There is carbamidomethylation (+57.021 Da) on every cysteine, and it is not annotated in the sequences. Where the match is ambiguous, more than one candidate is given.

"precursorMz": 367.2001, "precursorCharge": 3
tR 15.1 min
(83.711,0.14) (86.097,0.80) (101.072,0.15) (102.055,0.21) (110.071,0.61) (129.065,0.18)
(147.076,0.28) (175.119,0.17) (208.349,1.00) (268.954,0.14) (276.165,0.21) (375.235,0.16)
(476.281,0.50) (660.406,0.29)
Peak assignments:
175.119  y1 +R
276.165  y2 +T
375.235  y3 +V
476.281  y4 +T
660.406  y6 +AL
147.076  a2
86.097  imm(L/I)
101.072  imm(Q)
110.071  imm(H)
First choice: SSQHALTVTR (0.99)
Intensity explained: 66%
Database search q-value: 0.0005
From protein: SLPTX11 (A0A646QI28)
Residues: 80-89
Precursor neutral mass: 1098.578 Da
Stretches of unproven order: S1-H4, A5-L6

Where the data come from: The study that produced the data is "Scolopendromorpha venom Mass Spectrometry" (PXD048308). Recorded for this sample: organism: Hemiscolopendra marginata; material: whole venom; extract: tryptic digest with spiked E. coli protein standards. The digest was prepared with trypsin. Mass spectrometer: Q Exactive HF.